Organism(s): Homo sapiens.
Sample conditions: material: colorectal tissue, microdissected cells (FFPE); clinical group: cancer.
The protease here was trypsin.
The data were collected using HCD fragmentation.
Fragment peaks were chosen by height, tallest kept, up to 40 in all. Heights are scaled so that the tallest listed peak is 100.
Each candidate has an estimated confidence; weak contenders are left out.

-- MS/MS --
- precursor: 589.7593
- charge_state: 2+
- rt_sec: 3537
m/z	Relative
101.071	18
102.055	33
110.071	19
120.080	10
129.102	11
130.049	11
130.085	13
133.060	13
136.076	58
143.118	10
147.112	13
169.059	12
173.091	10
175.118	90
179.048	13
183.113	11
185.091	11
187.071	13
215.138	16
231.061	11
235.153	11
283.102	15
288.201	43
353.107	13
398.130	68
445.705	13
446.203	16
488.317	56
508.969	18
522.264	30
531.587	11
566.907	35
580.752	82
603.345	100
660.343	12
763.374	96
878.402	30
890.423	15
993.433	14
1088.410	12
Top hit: QGDN(deam)C(cam)DSIIR
ID confidence: 0.98
Elemental formula: C45H75N15O20S; Monoisotopic mass: 1177.5034 Da; Mass error: +0.6 ppm; Intensity explained: 59%; Backbone bonds with an ion: 7 of 9; Protein: Leucine--tRNA ligase, cytoplasmic (LARS1, Q9P2J5); Taxon: Homo sapiens; Observed mass: 1177.504 Da; Residues whose order the peaks leave open: Q1-G2, S7-I8
Marked peaks:
y1 +R: 175.12
y2 +I: 288.20
y4 +SI: 488.32
y5 +D: 603.35
y6 +C(cam): 763.37
y7 +N(deam): 878.40
y8 +D: 993.43
b2-NH3: 169.06
b3-H2O: 283.10
b4-H2O: 398.13
a1: 101.07
p-H2O(2+): 580.75
internal-DN(deam): 231.06